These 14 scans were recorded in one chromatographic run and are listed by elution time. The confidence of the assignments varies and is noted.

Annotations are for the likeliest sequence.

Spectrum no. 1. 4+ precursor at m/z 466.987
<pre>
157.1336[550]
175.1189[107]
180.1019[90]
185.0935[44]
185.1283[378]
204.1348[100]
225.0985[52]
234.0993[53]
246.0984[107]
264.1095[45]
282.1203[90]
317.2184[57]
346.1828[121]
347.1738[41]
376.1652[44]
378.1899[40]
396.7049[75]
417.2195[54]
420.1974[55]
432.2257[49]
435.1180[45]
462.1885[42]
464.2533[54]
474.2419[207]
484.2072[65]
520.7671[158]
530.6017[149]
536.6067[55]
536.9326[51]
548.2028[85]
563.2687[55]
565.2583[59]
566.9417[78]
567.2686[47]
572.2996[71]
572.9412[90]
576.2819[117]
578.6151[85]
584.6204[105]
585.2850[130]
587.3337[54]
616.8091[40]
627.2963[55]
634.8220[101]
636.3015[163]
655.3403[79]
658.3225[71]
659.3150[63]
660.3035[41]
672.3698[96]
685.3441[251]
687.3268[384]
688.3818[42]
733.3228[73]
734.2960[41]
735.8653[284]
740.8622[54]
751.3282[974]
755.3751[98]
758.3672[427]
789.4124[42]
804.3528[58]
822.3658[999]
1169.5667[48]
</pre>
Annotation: y14 2+ 735.8653, y13 2+ 685.3441, y5 474.2419, y10 2+ 520.7671, y11 2+ 585.2850, y3 346.1828, y11-H2O 2+ 576.2819, y1 175.1189, y17 3+ 584.6204, y12 2+ 634.8220, int GSH 282.1203, y15 3+ 536.6067, y4 417.2195, y6 587.3337, y11 1169.5667, int GSH-H2O 264.1095, y8 789.4124, y7 688.3818
Peptide candidates:
#1 IGSHTTVEGH[Carbamidomethyl]TTIGAGNR 0.70
#2 something else 0.30

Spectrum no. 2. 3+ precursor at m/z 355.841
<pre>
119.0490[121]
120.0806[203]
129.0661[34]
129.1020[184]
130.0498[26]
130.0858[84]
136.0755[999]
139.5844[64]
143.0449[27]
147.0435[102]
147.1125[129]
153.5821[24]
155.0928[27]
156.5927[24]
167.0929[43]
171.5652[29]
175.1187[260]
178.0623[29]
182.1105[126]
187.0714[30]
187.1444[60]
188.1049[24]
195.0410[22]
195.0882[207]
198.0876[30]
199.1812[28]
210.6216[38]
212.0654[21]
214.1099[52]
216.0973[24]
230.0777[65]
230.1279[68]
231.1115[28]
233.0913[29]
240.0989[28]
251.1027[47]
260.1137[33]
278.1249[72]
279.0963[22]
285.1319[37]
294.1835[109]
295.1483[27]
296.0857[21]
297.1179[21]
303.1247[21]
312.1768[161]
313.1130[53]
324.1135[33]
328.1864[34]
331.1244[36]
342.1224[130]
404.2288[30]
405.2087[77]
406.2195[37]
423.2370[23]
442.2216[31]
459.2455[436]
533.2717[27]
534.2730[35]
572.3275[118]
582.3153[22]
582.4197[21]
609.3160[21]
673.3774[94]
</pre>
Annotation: immonium Y 136.0755, y3 459.2455, y1 175.1187, immonium F 120.0806, y2 312.1768, y4 572.3275, y5 673.3774, y3 2+ 230.1279, int DN 230.0777, int DNT-H2O 313.1130, a2 251.1027, int FH 285.1319, int DNT 331.1244, y5-H2O 2+ 328.1864, y3-NH3 442.2216, int NT-H2O 198.0876, y2-NH3 295.1483, y2 2+ 156.5927, int NT 216.0973, b2 279.0963
Peptide candidates:
#1 YDNTIFHR 0.99
Bonds covered: 6 of 7 | From protein: Peptidyl-prolyl cis-trans isomerase (ppiB, Q1LPF8) | Organism: Cupriavidus metallidurans

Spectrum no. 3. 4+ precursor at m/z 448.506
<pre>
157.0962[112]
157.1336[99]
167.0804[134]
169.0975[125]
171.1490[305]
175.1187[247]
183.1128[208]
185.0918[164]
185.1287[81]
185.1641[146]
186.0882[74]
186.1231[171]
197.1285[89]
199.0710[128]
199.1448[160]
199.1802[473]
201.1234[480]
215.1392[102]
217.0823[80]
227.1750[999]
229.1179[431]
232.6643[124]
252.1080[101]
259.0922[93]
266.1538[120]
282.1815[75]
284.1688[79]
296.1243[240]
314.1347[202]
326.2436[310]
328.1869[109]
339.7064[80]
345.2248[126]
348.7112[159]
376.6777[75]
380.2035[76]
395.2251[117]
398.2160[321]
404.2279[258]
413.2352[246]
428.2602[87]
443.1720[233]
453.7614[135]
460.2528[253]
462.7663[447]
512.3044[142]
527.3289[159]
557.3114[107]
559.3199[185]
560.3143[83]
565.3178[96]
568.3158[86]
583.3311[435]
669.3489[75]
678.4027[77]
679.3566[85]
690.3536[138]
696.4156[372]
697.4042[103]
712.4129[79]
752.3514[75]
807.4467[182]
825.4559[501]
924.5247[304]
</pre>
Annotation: b2 227.1750, y7 825.4559, int EV-CO 201.1234, a2 199.1802, y8 2+ 462.7663, y5 583.3311, int EV 229.1179, y6 696.4156, y4 398.2160, b3 326.2436, int VV-CO 171.1490, y8 924.5247, y7-H2O 2+ 404.2279, y7 2+ 413.2352, int PSE-H2O 296.1243, int PSE 314.1347, y7-H2O 807.4467, int PS 185.0918, int VV 199.1448, y6 2+ 348.7112, y9 2+ 512.3044, y8-H2O 2+ 453.7614, int PS-H2O 167.0804, int SE-H2O 199.0710, int PS-CO 157.0962, int EVV 328.1869, b12 2+ 697.4042, int GGH 252.1080, int EE 259.0922, int VP 197.1285, y10-NH3 2+ 568.3158, int SE 217.0823, y2 284.1688, y4-H2O 380.2035
Peptide candidates:
#1 ILVPSEEVVEIK[Carbamidomethyl]GGHK 0.75
#2 something else 0.25

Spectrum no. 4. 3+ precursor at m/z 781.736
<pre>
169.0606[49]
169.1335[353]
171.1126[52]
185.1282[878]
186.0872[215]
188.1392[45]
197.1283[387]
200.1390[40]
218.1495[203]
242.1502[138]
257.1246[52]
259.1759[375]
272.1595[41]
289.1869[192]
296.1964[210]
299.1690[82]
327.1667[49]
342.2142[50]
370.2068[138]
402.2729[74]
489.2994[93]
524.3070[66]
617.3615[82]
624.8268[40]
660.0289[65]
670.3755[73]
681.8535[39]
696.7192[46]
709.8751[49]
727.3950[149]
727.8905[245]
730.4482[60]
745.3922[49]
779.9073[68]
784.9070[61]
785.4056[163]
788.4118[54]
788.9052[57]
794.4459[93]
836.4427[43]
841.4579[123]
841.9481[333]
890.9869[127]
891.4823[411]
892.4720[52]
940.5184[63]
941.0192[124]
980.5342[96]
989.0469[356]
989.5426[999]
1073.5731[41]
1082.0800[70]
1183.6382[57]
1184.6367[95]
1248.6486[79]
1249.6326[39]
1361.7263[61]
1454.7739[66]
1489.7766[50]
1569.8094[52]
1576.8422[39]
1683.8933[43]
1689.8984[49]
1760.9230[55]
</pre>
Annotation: y14 2+ 841.9481, y12 2+ 727.8905, y13 2+ 785.4056, y12 1454.7739, b16 1760.9230, y13 1569.8094, b15-H2O 2+ 836.4427
Peptide candidates:
#1 FAAELQ[Deamidated]LDVPALPWHAHRDR 0.45
#2 something else 0.55

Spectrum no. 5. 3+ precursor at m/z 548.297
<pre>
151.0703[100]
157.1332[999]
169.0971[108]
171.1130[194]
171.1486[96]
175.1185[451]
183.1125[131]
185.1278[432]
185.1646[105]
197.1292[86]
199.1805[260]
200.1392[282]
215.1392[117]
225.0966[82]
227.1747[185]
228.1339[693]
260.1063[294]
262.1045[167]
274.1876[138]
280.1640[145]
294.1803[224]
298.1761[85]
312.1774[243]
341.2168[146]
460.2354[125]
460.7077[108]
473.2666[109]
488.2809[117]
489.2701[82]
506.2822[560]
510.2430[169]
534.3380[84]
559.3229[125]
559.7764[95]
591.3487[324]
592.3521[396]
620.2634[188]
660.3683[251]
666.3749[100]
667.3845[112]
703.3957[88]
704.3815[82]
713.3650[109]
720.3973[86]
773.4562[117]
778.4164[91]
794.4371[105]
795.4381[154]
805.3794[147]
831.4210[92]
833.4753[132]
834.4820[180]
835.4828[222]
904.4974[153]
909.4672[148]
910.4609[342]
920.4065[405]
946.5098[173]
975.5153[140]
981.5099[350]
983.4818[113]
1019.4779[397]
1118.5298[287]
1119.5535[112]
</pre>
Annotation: a2 157.1332, y1 175.1185, b2 185.1278, y7 920.4065, y8 1019.4779, y9 1118.5298, y5 620.2634, y8 2+ 510.2430, y6 805.3794, int ILN 341.2168, y4 460.2354, y7 2+ 460.7077, y9 2+ 559.7764
Peptide candidates:
#1 AILNIVVDK[Carbamidomethyl]C[Carbamidomethyl]GMPR 0.75
#2 something else 0.25

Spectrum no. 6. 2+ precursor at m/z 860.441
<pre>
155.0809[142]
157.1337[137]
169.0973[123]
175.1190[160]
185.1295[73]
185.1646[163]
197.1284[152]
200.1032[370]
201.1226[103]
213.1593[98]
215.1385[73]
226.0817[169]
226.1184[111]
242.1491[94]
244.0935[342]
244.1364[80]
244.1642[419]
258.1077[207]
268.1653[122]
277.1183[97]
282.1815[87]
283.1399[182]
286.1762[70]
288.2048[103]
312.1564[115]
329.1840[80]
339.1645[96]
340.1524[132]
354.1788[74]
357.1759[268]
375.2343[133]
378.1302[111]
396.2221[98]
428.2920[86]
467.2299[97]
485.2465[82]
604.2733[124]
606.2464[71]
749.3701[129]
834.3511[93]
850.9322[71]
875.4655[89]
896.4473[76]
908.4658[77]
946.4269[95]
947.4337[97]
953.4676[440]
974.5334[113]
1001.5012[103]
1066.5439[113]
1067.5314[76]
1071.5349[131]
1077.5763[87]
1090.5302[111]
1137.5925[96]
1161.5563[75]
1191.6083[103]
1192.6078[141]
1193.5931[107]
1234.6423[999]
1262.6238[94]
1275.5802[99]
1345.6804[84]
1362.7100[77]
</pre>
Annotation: y12 1234.6423, y9 953.4676, b2 244.0935, b3 357.1759, b2-H2O 226.0817, y1 175.1190, y3 375.2343, b3-NH3 340.1524, y7 749.3701, y10 1066.5439, b4-H2O 467.2299, b3-H2O 339.1645, y11 1137.5925, int ALG 242.1491, int PAL 282.1815, y13-NH3 1345.6804, a3 329.1840, y13 1362.7100, y8 896.4473, parent-H2O 2+ 850.9322
Peptide candidates:
#1 QDIQPALGFGTTDVTR at M+1 0.99
Bonds covered: 10 of 15 | From protein: ATP-dependent endonuclease (Rmet_5488, Q1LBX9) | Organism: Cupriavidus metallidurans

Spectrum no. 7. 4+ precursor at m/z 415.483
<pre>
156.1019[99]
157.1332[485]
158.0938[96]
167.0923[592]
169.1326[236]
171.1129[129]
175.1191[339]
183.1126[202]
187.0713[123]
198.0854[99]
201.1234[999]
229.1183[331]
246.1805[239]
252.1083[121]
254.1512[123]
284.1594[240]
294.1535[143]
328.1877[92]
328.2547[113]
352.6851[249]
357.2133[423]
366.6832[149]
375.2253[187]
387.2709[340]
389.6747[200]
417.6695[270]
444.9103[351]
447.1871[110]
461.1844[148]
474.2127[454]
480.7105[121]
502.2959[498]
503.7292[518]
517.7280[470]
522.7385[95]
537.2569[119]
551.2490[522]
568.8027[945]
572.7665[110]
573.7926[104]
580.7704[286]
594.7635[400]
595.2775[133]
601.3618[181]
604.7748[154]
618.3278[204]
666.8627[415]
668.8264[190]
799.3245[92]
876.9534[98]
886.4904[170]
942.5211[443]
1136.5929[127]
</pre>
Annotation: y9 2+ 568.8027, y4 502.2959, y8 942.5211, y11 2+ 666.8627, y11 3+ 444.9103, y3 387.2709, y1 175.1191, y10 2+ 618.3278, y5 601.3618, y9 1136.5929, y1-NH3 158.0938, int VDL 328.1877
Peptide candidates:
#1 AAALPVH[Carbamidomethyl]GFHVDLVR 0.60
#2 AAALPVHGFH[Carbamidomethyl]VDLVR 0.10
#3 something else 0.30

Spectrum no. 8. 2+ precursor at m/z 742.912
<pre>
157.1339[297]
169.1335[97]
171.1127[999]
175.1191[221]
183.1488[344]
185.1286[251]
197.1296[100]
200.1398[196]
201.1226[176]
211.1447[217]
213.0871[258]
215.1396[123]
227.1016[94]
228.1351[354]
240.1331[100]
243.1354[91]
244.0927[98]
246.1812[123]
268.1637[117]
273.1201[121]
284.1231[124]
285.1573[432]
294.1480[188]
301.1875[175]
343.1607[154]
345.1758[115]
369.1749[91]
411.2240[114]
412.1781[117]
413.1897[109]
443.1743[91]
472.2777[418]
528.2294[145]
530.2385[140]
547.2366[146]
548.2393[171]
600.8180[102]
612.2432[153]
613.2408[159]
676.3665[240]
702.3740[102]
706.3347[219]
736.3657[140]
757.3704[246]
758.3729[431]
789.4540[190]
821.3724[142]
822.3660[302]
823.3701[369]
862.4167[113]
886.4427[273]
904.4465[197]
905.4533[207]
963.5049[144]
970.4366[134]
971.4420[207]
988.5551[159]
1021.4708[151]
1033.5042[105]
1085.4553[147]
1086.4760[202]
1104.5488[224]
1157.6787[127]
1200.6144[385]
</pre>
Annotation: b2 171.1127, y4 472.2777, y6 676.3665, y7 789.4540, y9 988.5551, int PDA 284.1231, y2 246.1812, y11 2+ 600.8180
Peptide candidates:
#1 VALPDAQLGFPEVK at M+1 0.99
Bonds covered: 7 of 13 | From protein: Multifunctional: 3-hydroxybutyryl-CoA epimerase, delta(3)-cis-delta(2)-trans-enoyl-CoA isomerase, enoyl-CoA hydratase (N-terminal) 3-hydroxyacyl-CoA dehydrogenase (C-terminal) (fadB, Q1LEI2) | Organism: Cupriavidus metallidurans

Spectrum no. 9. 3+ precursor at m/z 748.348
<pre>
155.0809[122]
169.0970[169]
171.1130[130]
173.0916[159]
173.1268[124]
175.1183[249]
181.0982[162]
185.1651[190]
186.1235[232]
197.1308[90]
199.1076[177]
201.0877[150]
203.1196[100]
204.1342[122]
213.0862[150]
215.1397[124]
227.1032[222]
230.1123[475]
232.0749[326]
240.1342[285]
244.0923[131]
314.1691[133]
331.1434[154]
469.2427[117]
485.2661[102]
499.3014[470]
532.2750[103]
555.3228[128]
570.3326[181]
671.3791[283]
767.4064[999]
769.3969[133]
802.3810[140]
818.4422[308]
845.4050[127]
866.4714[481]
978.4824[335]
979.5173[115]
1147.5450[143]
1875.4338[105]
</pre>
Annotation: y5 499.3014, y9 978.4824, b2 232.0749, y8 818.4422, y7 671.3791, y1 175.1183, y6 570.3326, b3 331.1434
Peptide candidates:
#1 AC[Carbamidomethyl]VLAGGDDYELC[Carbamidomethyl]FTAPVGAR at M+1 0.90
Bonds covered: 8 of 20 | From protein: Thiamine-monophosphate kinase (thiL, Q1LIV7) | Organism: Cupriavidus metallidurans

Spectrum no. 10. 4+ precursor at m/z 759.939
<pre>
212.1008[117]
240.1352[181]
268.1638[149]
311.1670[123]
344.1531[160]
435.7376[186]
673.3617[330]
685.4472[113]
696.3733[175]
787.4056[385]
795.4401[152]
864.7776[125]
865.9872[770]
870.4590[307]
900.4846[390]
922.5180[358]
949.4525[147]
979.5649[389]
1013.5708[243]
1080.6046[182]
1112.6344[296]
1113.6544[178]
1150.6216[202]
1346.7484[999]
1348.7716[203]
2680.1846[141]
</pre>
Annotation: y12 1346.7484, y16 2+ 865.9872, y8 900.4846, y7 787.4056, y17 2+ 922.5180, y6 673.3617, b10 870.4590, y21 2+ 1112.6344, y9 1013.5708, y10 1150.6216, b12 1080.6046, b8-H2O 696.3733, int TGGQ 344.1531, b9-H2O 795.4401, int GPI 268.1638, b4-H2O 311.1670, int NP 212.1008
Peptide candidates:
#1 ITGGQGVTVGPILLGAAK[Carbamidomethyl]PVHILNPQATTR 0.35
#2 something else 0.65

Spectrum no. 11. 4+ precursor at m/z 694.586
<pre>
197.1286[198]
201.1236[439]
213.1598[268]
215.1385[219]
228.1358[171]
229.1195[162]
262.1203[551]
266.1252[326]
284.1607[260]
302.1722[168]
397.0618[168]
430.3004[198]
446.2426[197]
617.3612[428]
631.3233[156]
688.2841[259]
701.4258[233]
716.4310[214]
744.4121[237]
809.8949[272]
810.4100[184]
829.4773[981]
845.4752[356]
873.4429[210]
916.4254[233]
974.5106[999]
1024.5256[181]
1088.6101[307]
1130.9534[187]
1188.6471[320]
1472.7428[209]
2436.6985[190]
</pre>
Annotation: b2 266.1252, y14 2+ 809.8949, b5 688.2841, y6 744.4121, b15 2+ 916.4254, y7 873.4429, y5 631.3233
Peptide candidates:
#1 AH[Carbamidomethyl]YVC[Carbamidomethyl]LNIEC[Carbamidomethyl]GKDTLAELEHAFK 0.30
#2 [Carbamidomethyl]-AHYVC[Carbamidomethyl]LNIEC[Carbamidomethyl]GKDTLAELEHAFK 0.05
#3 something else 0.65

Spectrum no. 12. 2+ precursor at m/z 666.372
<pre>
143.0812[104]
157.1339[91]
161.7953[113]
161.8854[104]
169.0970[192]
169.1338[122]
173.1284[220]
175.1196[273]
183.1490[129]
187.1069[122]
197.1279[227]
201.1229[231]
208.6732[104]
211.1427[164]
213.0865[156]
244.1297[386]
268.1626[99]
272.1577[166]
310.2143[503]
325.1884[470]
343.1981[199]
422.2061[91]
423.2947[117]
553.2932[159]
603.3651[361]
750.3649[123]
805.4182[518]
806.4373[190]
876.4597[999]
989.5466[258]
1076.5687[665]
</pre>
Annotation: y8 876.4597, y10 1076.5687, y7 805.4182, b4-H2O 325.1884, y5 603.3651, y1 175.1196, y9 989.5466, int IS 201.1229, int IS-CO 173.1284, b4 343.1981, b2 143.0812
Peptide candidates:
#1 AAISIASDLLAMR 0.99
Bonds covered: 7 of 12 | From protein: Cell division protein ZapA (zapA, Q1LJL2) | Organism: Cupriavidus metallidurans

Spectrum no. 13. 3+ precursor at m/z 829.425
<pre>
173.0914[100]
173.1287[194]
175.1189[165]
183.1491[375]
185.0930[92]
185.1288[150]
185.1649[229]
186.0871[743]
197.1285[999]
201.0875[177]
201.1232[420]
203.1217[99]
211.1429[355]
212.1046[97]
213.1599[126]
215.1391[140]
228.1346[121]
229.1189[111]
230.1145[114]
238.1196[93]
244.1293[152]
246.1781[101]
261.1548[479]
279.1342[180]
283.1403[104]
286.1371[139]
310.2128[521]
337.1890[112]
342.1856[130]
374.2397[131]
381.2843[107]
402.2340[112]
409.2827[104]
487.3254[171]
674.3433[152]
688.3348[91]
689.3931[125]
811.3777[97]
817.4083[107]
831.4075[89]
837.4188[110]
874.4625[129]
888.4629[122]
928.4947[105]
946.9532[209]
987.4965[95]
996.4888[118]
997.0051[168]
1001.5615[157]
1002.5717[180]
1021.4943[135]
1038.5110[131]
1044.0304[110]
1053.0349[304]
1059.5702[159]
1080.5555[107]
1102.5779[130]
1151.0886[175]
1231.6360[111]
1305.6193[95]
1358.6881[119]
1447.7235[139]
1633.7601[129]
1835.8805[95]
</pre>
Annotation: b2 186.0871, int PVL 310.2128, y2 261.1548, y19 2+ 1053.0349, y17 2+ 946.9532, y21 2+ 1151.0886, y4 487.3254, y2-NH3 244.1293, y3 374.2397, y20 2+ 1102.5779, y18 2+ 996.4888, y19-H2O 2+ 1044.0304, y14 2+ 817.4083, b3 283.1403, int PVLV 409.2827, y8 987.4965, y16 1835.8805
Peptide candidates:
#1 GQPVLVGTTSIETSEYLSDLLNK with a sodium ion in place of a proton (+21.982 Da) (unlocalised) 0.90
From protein: Protein translocase subunit SecA (secA, Q1LIN6) | Organism: Cupriavidus metallidurans

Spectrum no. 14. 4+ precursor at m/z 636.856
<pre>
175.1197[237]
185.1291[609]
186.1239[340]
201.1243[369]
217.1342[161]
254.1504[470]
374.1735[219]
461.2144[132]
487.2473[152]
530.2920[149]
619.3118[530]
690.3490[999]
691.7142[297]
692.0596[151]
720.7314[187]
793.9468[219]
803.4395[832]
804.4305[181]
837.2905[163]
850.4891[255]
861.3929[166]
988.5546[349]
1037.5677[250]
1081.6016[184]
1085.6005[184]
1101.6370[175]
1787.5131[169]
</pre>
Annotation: y7 690.3490, y8 803.4395, b2 185.1291, y6 619.3118, b3-H2O 254.1504, int SL 201.1243, y9 988.5546, y18 3+ 691.7142, y15 2+ 850.4891, y1 175.1197, int PFE 374.1735, y14 2+ 793.9468, y19 3+ 720.7314, y10 1101.6370
Peptide candidates:
#1 LASLSPFELKDELIK[Carbamidomethyl]LAGSVSNR 0.75
#2 something else 0.25

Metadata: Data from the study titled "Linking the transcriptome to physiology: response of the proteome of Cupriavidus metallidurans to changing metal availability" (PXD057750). The sample was taken from Cupriavidus metallidurans CH34. Sample conditions: medium: Tris-buffered mineral salt medium with sodium gluconate. Digested with trypsin. Recorded with HCD fragmentation (instrument: Orbitrap Exploris 480).